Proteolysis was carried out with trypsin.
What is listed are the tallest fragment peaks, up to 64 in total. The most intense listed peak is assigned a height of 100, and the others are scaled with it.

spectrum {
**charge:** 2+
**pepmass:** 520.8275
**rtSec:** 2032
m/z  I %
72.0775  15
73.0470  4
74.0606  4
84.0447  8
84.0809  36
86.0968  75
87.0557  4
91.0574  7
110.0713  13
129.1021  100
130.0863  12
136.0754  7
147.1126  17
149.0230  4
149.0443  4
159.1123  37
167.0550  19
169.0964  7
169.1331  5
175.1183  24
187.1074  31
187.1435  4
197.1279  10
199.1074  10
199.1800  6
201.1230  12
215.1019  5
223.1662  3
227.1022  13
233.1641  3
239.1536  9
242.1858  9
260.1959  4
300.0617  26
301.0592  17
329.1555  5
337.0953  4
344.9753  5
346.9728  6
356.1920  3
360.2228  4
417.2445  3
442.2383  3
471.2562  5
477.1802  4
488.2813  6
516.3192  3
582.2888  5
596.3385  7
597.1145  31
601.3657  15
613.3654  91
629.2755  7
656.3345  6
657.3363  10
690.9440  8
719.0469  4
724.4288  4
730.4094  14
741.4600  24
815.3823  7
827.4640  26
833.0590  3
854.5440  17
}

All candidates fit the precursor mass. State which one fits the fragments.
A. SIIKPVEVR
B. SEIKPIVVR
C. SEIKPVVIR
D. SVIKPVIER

Final answer: D, SVIKPVIER. Matched b and y ions by option: 2 for A, 1 for B, 1 for C and 6 for D.

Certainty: 0.99
Ions assigned: 84.04 E-H2O immonium; 84.08 K-NH3 immonium; 86.10 L/I immonium; 159.11 a2; 169.10 b2-H2O; 175.12 y1; 187.11 b2; 417.24 y3; 596.34 y5-NH3; 613.37 y5; 724.43 y6-NH3; 741.46 y6; 854.54 y7
Probable second peptide in the scan: RGDIVDIKGDGGVQK, 3+, precursor 519.62. Ions: 147.11 y1; 329.16 b3; 442.24 b4; 488.28 y5; 656.33 b6